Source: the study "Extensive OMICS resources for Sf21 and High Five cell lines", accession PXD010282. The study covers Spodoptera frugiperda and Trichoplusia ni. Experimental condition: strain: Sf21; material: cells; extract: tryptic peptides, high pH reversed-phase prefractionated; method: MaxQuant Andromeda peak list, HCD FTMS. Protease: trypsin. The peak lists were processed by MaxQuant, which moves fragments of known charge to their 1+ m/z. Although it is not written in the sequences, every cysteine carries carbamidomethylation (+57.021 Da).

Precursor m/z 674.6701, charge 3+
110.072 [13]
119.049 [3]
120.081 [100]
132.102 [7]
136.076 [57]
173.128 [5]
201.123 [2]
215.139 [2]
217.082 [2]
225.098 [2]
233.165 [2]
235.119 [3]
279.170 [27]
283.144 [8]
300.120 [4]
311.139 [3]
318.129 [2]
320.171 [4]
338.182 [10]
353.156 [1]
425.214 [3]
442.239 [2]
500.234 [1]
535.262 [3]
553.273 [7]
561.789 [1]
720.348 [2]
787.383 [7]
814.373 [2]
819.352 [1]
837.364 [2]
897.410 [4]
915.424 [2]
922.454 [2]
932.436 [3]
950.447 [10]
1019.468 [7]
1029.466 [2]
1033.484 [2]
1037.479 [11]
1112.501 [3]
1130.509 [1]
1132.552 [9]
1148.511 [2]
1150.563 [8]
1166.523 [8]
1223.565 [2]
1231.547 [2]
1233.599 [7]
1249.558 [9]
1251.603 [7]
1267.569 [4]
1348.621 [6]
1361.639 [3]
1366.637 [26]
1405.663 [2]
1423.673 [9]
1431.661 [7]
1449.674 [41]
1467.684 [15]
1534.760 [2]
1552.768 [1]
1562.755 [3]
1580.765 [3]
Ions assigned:
132.102: y1 +L
279.170: y2 +F
201.123: b2 +SL
338.182: b3 +H
425.214: b4 +S
553.273: b5 +Q
787.383: b7 +PH
950.447: b8 +Y
1037.479: b9 +S
1150.563: b10 +L
1251.603: b11 +T
1366.637: b12 +D
1467.684: b13 +T
1580.765: b14 +L
320.171: b3-H2O
535.262: b5-H2O
932.436: b8-H2O
1019.468: b9-H2O
1132.552: b10-H2O
1233.599: b11-H2O
1348.621: b12-H2O
1449.674: b13-H2O
1562.755: b14-H2O
173.128: a2
922.454: a8
1552.768: a14
215.139: LT internal
217.082: TD internal
225.098: HS internal
235.119: PH internal
283.144: YF-CO internal
300.120: TDT-H2O internal
311.139: YF internal
318.129: TDT internal
353.156: HSQ internal
110.072: immonium H
120.081: immonium F
136.076: immonium Y
Sequence: SLHSQPHYSLTDTLYFL, 0.99
PTMs: none | Calculated monoisotopic mass: 2020.9894 Da | Precursor error: -0.5 ppm | Backbone bonds with an ion: 14 of 16 | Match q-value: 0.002 | Protein match: Piwi-like protein Siwi (LOC118265711, A0A2H1VJ96) | Protein positions: 875-891 | Species: Spodoptera frugiperda | Observed mass: 2020.988 Da